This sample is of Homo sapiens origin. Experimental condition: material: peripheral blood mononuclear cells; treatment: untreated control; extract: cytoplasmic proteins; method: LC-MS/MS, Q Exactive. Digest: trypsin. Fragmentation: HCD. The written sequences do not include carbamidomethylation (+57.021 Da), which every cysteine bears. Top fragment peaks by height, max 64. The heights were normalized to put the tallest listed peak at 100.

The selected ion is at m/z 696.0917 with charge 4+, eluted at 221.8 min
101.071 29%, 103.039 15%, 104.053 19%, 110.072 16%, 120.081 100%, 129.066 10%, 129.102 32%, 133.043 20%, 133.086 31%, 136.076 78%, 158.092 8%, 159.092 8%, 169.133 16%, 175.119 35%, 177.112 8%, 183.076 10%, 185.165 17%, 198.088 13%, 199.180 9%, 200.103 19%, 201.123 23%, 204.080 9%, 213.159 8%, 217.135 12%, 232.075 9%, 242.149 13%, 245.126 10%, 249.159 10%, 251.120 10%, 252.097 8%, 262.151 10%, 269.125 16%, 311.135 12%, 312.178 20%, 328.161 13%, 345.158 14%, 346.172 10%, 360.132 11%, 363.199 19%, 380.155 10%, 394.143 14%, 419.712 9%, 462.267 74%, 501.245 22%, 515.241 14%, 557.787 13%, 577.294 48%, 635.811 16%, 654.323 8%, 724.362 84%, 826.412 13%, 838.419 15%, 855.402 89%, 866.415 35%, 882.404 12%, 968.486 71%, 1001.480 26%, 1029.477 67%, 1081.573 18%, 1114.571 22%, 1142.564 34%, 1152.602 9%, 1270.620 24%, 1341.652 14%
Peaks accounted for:
175.119	y1
262.151	y2
363.199	y3
462.267	y4
577.294	y5
724.362	y6
855.402	y7
968.486	y8
1081.573	y9
1152.602	y10
866.415	b8
1029.477	b9
515.241	b9++
1142.564	b10
1270.620	b11
635.811	b11++
1341.652	b12
158.092	y1-NH3
245.126	y2-NH3
346.172	y3-NH3
838.419	a8
1001.480	a9
1114.571	a10
200.103	QA internal
201.123	VT internal
204.080	CA-CO internal
232.075	CA internal
242.149	IQ internal
328.161	QAQ internal
345.158	CAI internal
360.132	AQC internal
394.143	MFD internal
101.071	immonium Q
104.053	immonium M
120.081	immonium F
133.043	immonium C(cam)
136.076	immonium Y
ID: FGGLRDGYYIQAQCAIIMFDVTSR
Confidence in the match: very high
PTMs: only the fixed ones; Chemical formula: C124H189N33O36S2; Share of listed intensity explained: 75%; Bond coverage: 15 of 23; Protein: GTP-binding nuclear protein Ran (RAN, P62826); Organism: Homo sapiens; Order not fixed by the main ion series: F1-Y8, Q13-C14